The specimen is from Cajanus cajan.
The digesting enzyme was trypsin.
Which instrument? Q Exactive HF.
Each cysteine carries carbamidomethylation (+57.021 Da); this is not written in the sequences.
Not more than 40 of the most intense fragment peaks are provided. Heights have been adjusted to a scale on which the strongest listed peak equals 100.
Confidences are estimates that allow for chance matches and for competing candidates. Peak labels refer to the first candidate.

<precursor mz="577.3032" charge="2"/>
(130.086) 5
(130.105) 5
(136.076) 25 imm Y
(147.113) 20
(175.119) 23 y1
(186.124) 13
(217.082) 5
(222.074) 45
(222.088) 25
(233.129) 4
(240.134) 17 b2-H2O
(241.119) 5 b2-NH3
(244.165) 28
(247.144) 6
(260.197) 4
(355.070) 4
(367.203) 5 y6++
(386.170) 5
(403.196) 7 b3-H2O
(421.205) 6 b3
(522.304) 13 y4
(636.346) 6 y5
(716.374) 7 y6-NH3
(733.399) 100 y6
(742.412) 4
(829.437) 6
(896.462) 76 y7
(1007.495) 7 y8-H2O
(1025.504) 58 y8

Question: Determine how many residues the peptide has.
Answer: Residues: 9.

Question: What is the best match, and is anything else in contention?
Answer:
* KEYPNSFIR - 0.99